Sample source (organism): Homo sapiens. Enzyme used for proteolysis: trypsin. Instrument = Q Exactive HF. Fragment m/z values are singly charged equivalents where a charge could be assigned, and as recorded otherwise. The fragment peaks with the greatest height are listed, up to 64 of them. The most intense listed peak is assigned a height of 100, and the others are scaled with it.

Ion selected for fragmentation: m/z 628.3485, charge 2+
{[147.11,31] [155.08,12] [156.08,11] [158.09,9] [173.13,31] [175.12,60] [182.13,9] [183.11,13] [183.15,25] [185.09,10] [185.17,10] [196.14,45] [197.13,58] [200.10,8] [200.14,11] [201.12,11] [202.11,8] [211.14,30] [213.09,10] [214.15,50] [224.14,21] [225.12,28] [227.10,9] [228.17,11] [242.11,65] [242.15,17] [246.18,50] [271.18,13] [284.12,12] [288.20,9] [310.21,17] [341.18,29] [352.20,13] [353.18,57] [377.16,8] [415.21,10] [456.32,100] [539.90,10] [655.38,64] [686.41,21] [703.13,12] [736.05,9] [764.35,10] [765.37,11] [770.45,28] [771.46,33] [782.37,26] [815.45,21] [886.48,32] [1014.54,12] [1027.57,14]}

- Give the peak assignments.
  147.11 y_1, 246.18 y_2, 456.32 y_4, 686.41 y_6, 815.45 y_7, 886.48 y_8, 1014.54 y_9, 242.15 b_2, 228.17 y_2-H2O, 224.14 b_2-H2O, 225.12 b_2-NH3, 352.20 b_3-H2O, 353.18 b_3-NH3, 782.37 b_7-H2O, 214.15 a_2, 310.21 internal PIV

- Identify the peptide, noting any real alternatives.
  QLQAETEPIVK, probability 0.99

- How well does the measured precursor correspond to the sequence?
  Calculation gives m/z 628.3483, hence an error of +0.4 ppm.

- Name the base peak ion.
  At m/z 456.32: y_4, corresponding to the last 4 residues (PIVK), charge 1+.

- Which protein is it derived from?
  Eukaryotic translation initiation factor 3 subunit E (EIF3E, P60228), residues 83 to 93.